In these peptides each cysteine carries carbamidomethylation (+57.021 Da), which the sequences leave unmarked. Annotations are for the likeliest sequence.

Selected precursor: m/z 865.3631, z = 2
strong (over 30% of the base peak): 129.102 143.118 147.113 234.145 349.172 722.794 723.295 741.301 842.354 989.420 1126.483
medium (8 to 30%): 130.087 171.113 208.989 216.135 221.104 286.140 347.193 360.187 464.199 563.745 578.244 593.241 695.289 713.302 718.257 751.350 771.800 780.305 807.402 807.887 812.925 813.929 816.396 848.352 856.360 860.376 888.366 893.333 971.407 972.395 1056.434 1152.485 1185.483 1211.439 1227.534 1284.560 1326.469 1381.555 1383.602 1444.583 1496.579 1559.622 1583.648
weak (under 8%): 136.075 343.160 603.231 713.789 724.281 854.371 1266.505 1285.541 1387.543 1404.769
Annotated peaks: y1 +K = 147.113, y2 +S = 234.145, y3 +D = 349.172, y4 +D = 464.199, y5 +N = 578.244, y7 +TY = 842.354, y9 +HF = 1126.483, y9++ = 563.745, y10 +T = 1227.534, y12 +GC = 1444.583, y12++ = 722.794, y13 +D = 1559.622, y13++ = 780.305, b2 +AV = 171.113, b3 +D = 286.140, b4 +G = 343.160, b7 +CTH = 741.301, b8 +F = 888.366, b9 +T = 989.420, b10 +Y = 1152.485, b12 +ND = 1381.555, b13 +D = 1496.579, y1-H2O = 129.102, y1-NH3 = 130.087, y2-H2O = 216.135, y6-NH3 = 724.281, y8-NH3 = 972.395, y12-H2O++ = 713.789, y13-NH3++ = 771.800, b7-H2O = 723.295, b9-H2O = 971.407, a2 = 143.118, a7 = 713.302, a8 = 860.376, parent-H2O++ = 856.360, Y immonium = 136.075
Putative peptide: AVDGCTHFTYNDDSK [firm, 99%]
Mods: only the fixed ones; Molecular formula: C72H104N20O28S; Error: +3.9 ppm; Explained intensity: 76%; Protein: Micronemal protein 4 (MIC4, Q9XZH7); Residues whose order the peaks leave open: A1-V2

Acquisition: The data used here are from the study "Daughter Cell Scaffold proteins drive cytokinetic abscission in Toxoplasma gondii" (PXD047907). The sample analysed here came from Toxoplasma gondii GT1. Sample conditions: material: tachyzoites. The digesting enzyme was trypsin. Acquisition instrument: Q Exactive.